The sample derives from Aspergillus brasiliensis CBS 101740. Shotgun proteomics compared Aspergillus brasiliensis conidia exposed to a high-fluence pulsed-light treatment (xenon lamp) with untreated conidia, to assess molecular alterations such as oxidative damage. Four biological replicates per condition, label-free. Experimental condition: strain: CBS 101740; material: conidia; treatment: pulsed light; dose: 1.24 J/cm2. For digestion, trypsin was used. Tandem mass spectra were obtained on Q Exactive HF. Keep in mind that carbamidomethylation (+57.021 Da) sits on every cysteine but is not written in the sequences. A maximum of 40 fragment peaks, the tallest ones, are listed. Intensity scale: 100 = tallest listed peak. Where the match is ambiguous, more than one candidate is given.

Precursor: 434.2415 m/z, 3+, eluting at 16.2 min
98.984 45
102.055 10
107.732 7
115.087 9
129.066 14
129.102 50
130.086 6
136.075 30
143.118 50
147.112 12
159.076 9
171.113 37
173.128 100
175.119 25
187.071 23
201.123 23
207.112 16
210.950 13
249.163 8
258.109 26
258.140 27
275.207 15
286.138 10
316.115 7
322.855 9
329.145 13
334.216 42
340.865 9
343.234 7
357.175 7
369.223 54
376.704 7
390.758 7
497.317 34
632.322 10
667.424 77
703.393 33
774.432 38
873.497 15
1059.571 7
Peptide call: VAAGEVAGEEIKK, confident, 99%
Mods: none; Elemental formula: C56H97N15O20; Precursor mass error: -0.6 ppm; Matched intensity: 36%; Protein: Cytochrome b-c1 complex subunit 2, mitochondrial (ASPBRDRAFT_56991, A0A1L9UC73); Order taken from the database: V1-A2, G4-E5, G8-I11
Peak identities:
| m/z | ion |
|---|---|
| 102.055 | E immonium |
| 129.102 | y1-H2O |
| 130.086 | y1-NH3 |
| 143.118 | a2 |
| 147.112 | y1 |
| 171.113 | b2 |
| 258.109 | internal AGE |
| 275.207 | y2 |
| 286.138 | internal GEV |
| 316.115 | internal GEE |
| 329.145 | internal AAGE |
| 357.175 | internal AGEV |
| 703.393 | y6 |
| 774.432 | y7 |
| 873.497 | y8 |
| 1059.571 | y10 |